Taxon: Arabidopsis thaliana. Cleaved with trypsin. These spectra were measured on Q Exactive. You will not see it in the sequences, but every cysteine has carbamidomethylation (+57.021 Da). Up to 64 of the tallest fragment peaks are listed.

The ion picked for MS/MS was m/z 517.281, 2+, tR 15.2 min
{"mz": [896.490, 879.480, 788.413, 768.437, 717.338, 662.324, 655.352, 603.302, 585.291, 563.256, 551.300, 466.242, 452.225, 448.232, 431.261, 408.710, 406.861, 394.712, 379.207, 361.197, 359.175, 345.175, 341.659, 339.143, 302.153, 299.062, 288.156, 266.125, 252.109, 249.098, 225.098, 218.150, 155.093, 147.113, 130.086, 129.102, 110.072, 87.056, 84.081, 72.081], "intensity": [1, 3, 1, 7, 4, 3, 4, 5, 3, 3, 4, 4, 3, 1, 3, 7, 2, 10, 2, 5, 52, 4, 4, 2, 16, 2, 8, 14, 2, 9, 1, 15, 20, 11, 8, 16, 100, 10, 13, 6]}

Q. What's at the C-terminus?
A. Lysine [K].

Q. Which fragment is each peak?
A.
72.08  imm. V
84.08  imm. K-NH3
87.06  imm. N
110.07  imm. H
129.10  y1-H2O
130.09  y1-NH3
147.11  y1
218.15  y2
225.10  internal SH
249.10  b2-NH3
252.11  internal HN
266.13  b2
302.15  b5 2+
339.14  internal SHN
359.18  b6 2+
361.20  b3-H2O
379.21  b3
408.71  b7 2+
431.26  y4
448.23  b4-H2O
452.23  internal LSHN
466.24  b4
551.30  y5-NH3
585.29  b5-H2O
603.30  b5
655.35  y6
717.34  b6
768.44  y7
896.49  y8

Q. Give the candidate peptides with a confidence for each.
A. HQLSHNVAK 99%

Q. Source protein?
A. NADH--cytochrome b5 reductase 1 (CBR1, Q9ZNT1), residues 56 to 64 (shared; other genes: 1).

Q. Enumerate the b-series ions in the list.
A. b2, b3, b4, b5, b6 and b7.

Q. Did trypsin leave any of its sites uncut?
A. None were missed.